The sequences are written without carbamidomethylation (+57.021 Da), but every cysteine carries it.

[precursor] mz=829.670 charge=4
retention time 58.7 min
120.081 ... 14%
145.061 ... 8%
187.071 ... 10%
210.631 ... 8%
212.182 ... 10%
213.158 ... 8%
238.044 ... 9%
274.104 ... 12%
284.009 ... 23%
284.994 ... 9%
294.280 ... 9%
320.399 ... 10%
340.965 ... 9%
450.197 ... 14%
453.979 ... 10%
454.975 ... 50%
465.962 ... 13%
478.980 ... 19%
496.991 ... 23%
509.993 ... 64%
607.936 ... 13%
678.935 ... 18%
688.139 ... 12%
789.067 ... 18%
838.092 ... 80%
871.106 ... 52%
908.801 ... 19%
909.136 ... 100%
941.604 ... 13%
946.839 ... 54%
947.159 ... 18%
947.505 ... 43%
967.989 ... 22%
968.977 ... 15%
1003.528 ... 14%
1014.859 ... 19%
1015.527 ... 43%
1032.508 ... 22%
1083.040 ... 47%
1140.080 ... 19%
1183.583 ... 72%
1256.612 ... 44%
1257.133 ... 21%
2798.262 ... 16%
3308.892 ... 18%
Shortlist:
- SGEGFLLVFSITEHESFTATAEFREQILR via the M+1 peak | high, 85%
- SGEGFLLVFSITEHESFTATAEFREQ(deam)ILR | very low, 5%
Share of listed intensity explained: 38%
Taxon: Homo sapiens
Measured neutral mass: 3314.651 Da (M+1 peak)
Assignments for the leading candidate: y16++ 967.99, y17++ 1032.51, y18++ 1083.04, y20+++ 789.07, y21++ 1256.61, y21+++ 838.09, y22+++ 871.11, y23+++ 908.80, b2 145.06, b3 274.10, imm F 120.08, y23+++ M+1 909.14

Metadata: The sample originates from Homo sapiens. The proteins underwent trypsin digestion. The technique used to fragment the peptides was HCD.